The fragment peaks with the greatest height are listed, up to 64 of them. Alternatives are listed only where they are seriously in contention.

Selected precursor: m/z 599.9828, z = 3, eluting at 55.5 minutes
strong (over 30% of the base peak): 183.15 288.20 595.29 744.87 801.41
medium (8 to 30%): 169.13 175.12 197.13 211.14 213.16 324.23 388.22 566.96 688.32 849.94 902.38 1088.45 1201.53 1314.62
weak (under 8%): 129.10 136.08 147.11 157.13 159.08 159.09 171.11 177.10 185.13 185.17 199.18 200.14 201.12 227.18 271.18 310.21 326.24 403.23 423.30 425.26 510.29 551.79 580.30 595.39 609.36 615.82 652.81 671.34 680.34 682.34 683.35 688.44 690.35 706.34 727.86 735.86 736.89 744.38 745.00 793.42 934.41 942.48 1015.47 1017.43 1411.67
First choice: VPILADVRDESAEDIR (confidence 99%)
Elemental formula: C76H128N22O28 | Precursor mass error: -0.2 ppm | Share of listed intensity explained: 77% | Bonds covered: 11 of 15 | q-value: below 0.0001 | Protein's organism: Paracoccus denitrificans | Precursor neutral mass: 1796.927 Da
Ions assigned: 175.12 y1, 288.20 y2, 403.23 y3, 690.35 y6, 934.41 y8, 595.29 y10(2+), 652.81 y11(2+), 688.32 y12(2+), 744.87 y13(2+), 801.41 y14(2+), 849.94 y15(2+), 566.96 y15(3+), 197.13 b2, 310.21 b3, 423.30 b4, 609.36 b6, 271.18 y2-NH3, 735.86 y13-H2O(2+), 169.13 a2, 157.13 internal LA-CO, 159.08 internal SA, 183.15 internal PI-CO, 185.13 internal LA, 199.18 internal IL-CO, 211.14 internal PI, 227.18 internal IL, 324.23 internal PIL, 510.29 internal PILAD

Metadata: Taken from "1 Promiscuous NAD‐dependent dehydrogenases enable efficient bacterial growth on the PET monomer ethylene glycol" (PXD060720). The biological material was derived from Paracoccus denitrificans SD1. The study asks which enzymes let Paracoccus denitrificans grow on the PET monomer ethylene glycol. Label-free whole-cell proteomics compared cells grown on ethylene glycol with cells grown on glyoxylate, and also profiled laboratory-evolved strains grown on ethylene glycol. The digestion used trypsin. The peptide ions were fragmented by HCD; the mass spectrometer was Orbitrap Exploris 480.